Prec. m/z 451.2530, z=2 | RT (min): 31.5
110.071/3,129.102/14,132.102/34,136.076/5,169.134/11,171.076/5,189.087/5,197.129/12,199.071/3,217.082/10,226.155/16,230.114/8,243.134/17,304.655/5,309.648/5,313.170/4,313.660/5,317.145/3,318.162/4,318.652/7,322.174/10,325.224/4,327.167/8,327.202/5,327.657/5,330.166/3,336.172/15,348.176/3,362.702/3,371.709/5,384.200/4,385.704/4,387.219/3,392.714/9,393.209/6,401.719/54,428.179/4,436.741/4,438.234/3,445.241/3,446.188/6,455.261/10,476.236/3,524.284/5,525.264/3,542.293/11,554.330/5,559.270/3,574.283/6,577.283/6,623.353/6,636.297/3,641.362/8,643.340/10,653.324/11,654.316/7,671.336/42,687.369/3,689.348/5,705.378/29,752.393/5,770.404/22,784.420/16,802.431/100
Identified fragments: y1 at 132.102; a2 at 169.134; SE-CO internal at 189.087; b2 at 197.129; SE-H2O internal at 199.071; SE internal at 217.082; PK internal at 226.155; TQ internal at 230.114; y2-H2O at 243.134; TQS internal at 317.145; b3 at 325.224; PKT internal at 327.202; y3-H2O at 330.166; y3 at 348.176; b7^2 at 385.704; y7-H2O^2 at 392.714; y7-NH3^2 at 393.209; y7^2 at 401.719; KTQS internal at 445.241; TQSE internal at 446.188; PKTQ internal at 455.261; y4 at 476.236; PKTQS internal at 542.293; b5 at 554.330; y5-H2O at 559.270; y5 at 577.283; b6-H2O at 623.353; b6 at 641.362; PKTQSE internal at 671.336; y6-H2O at 687.369; y6 at 705.378; b7-H2O at 752.393; b7 at 770.404; y7-H2O at 784.420; y7 at 802.431
Best match: VPKTQSEL (prob. 0.99)
Monoisotopic mass: 900.4916 Da; Intensity explained: 74%; From protein: Melanoma inhibitory activity protein 2 (MIA2, Q96PC5); Species: Homo sapiens; Measured neutral mass: 900.491 Da

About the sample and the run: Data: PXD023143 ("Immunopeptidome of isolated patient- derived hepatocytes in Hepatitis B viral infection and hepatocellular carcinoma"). The sample originates from Homo sapiens. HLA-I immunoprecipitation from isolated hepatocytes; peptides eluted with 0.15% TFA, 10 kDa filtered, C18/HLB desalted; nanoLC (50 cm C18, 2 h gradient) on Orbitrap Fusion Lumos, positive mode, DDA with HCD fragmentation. Sample conditions: extract: HLA-I bound peptides (immunoprecipitation). Digestion enzyme: none used. Instrument and fragmentation method: Orbitrap Fusion Lumos, HCD.